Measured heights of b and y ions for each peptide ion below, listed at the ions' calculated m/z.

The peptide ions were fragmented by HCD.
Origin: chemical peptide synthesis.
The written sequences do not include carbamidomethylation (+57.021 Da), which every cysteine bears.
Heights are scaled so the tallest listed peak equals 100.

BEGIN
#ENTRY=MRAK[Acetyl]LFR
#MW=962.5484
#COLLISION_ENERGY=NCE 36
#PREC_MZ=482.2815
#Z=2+
mass/charge	abundance (%)	assignment
676.414	100	y5
175.119	71	y1
642.376	50	b5
529.292	45	b4
605.377	34	y4
789.444	23	b6
435.271	21	y3
322.187	16	y2
265.149	14	b4^2
288.149	13	b2
416.761	11	y6^2
359.186	8	b3
338.711	2	y5^2
END

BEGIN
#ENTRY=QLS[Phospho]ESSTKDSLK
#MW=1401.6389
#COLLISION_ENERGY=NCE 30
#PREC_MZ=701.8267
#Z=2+
mass/charge	abundance (%)	assignment
865.463	100	y8
347.229	97	y3
147.113	78	y1
778.430	71	y7
1161.504	48	y10
462.256	47	y4
941.398	43	b8
691.398	33	y6
994.505	32	y9
242.150	30	b2
260.197	29	y2
581.255	23	y10^2
590.351	19	y5
433.235	15	y8^2
497.756	14	y9^2
END

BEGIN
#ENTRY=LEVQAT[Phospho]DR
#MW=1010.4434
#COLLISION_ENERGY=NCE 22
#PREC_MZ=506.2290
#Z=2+
mass/charge	abundance (%)	assignment
243.134	100	b2
769.324	99	y6
385.166	55	y6^2
542.197	23	y4
342.202	21	b3
670.256	21	y5
470.261	9	b4
898.367	9	y7
290.146	7	y2
471.160	7	y3
449.687	6	y7^2
541.298	5	b5
175.119	3	y1
335.631	2	y5^2
837.339	1	b7
END

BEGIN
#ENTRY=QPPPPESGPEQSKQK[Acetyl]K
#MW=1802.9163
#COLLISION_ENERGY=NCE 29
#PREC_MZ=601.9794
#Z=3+
mass/charge	abundance (%)	assignment
789.910	100	y14^2
741.383	58	y13^2
692.857	35	y12^2
579.809	6	y10^2
507.783	4	y8^2
536.293	4	y9^2
660.404	4	y5
147.113	3	y1
788.462	3	y6
1384.707	3	y12
317.218	2	y2
330.706	1	y5^2
394.735	1	y6^2
445.277	1	y3
644.331	1	y11^2
END

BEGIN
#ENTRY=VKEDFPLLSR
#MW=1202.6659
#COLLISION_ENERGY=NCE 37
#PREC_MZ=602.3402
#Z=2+
mass/charge	abundance (%)	assignment
732.440	100	y6
976.510	94	y8
585.372	73	y5
847.467	44	y7
552.806	21	y9^2
175.119	17	y1
228.171	14	b2
357.213	12	b3
262.151	9	y2
375.235	6	y3
488.319	5	y4
1104.605	5	y9
472.240	4	b4
293.190	3	y5^2
619.309	2	b5
829.445	2	b7
END

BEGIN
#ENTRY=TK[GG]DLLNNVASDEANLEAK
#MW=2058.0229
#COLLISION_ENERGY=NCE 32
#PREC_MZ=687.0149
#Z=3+
mass/charge	abundance (%)	assignment
1047.495	100	y10
976.458	55	y9
913.474	48	b7
799.431	46	b6
147.113	25	y1
685.388	23	b5
889.426	23	y8
645.357	21	y6
457.241	20	b7^2
572.304	18	b4
774.399	18	y7
344.193	15	b2
574.320	14	y5
218.150	13	y2
347.193	12	y3
460.277	12	y4
END